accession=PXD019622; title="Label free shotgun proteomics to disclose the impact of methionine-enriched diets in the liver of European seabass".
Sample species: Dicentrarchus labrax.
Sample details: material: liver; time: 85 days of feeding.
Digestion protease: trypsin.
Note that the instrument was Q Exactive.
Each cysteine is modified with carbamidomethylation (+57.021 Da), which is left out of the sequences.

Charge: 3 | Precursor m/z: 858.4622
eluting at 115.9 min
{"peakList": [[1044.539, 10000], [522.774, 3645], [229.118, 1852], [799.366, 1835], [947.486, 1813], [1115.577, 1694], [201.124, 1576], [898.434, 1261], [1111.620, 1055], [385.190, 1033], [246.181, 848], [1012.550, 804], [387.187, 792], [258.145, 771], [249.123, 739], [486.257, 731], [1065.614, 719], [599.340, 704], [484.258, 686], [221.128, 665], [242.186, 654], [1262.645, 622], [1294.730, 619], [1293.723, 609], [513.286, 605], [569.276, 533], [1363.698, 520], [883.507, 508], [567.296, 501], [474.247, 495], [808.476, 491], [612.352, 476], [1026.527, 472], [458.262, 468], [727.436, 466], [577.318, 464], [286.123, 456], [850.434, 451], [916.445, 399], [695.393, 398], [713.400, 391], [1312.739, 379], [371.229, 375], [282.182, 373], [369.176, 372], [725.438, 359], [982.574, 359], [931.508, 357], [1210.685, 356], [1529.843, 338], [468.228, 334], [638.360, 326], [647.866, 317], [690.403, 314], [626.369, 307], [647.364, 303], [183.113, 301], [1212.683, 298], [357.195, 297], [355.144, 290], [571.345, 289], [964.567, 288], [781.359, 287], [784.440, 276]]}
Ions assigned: a2 at 201.124 | int TF-CO at 221.128 | b2 at 229.118 | int LK at 242.186 | y2 at 246.181 | int TF at 249.123 | int TGV at 258.145 | int PGM at 286.123 | int PPC at 355.144 | b4-H2O at 369.176 | int TGVL at 371.229 | int PGMV at 385.190 | b4 at 387.187 | y4-H2O at 458.262 | int PPCL at 468.228 | y8++ at 474.247 | int PGMVV at 484.258 | b5 at 486.257 | y9++ at 522.774 | int PPCLT at 569.276 | a6 at 571.345 | y5 at 577.318 | b6 at 599.340 | b13-H2O++ at 647.364 | b13-H2O++ iso1 at 647.866 | y6 at 690.403 | b7 at 727.436 | y7 at 850.434 | y8 at 947.486 | b10 at 1012.550 | y9-H2O at 1026.527 | y9 at 1044.539 | b11 at 1111.620 | y10 at 1115.577 | b12 at 1210.685 | y11 at 1262.645 | b13-H2O at 1293.723 | b13-H2O iso1 at 1294.730 | y12 at 1363.698 | b15 at 1529.843
Proposed sequence: VETGVLKPGMVVTFAPPCLTTEVK
Estimated confidence: 99%
Other contenders: n/a
Calculated monoisotopic mass: 2572.3645 Da
Precursor error: +0.1 ppm
Intensity explained: 77%
Bonds covered: 16 of 23